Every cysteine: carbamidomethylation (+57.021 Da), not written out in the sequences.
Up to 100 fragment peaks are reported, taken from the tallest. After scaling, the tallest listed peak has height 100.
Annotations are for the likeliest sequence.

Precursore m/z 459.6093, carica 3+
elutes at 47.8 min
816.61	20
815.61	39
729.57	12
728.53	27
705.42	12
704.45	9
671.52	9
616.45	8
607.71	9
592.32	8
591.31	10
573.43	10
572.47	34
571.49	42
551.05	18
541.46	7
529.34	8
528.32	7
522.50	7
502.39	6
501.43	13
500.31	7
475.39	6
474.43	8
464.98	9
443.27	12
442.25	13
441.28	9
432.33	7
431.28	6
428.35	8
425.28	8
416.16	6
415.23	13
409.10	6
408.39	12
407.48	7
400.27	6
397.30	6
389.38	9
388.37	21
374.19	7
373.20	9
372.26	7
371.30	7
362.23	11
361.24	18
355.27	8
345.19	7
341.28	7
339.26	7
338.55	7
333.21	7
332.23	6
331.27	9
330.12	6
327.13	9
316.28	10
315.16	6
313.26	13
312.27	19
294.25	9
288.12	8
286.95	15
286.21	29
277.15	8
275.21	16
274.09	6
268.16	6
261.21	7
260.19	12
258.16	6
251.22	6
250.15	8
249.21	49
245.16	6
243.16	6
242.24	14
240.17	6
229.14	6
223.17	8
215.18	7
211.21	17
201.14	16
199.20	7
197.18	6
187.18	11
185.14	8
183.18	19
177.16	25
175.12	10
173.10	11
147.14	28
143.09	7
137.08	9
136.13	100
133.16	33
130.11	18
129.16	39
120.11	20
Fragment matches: 129.16 -> y1-H2O+; 136.13 -> Imm-Y; 147.14 -> y1+; 249.21 -> a2+; 258.16 -> y2-NH3+; 275.21 -> y2+; 277.15 -> b2+; 316.28 -> b6-H2O++ or b3-H2O+; 371.30 -> y3-NH3+; 388.37 -> y3+; 408.39 -> y8++; 464.98 -> y9++; 501.43 -> y4+; 502.39 -> y4+ isotope; 522.50 -> y10++; 551.05 -> y11++; 671.52 -> y6+; 728.53 -> y7+; 729.57 -> y7+ isotope; 815.61 -> y8+; 816.61 -> y8+ isotope
First choice: YLGDLSGGLILKK
Posterior probability: 99%
Molecular formula: C64H109N15O18; Calculated monoisotopic mass: 1375.8075 Da; Share of listed intensity explained: 35%; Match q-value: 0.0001; Protein match: heme oxygenase (biliverdin-producing) (A0A913XLP4); Protein's organism: Exaiptasia diaphana; Measured neutral mass: 1375.806 Da

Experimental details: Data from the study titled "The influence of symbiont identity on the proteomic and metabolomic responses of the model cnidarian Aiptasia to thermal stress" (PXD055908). Taxon: Exaiptasia diaphana. The sample: material: host tissue fraction (symbionts removed). Protease for the digest: trypsin. The peptide ions were fragmented by HCD; the mass spectrometer was Orbitrap Fusion Lumos. Fragment masses are of low resolution, good to about 0.5 m/z.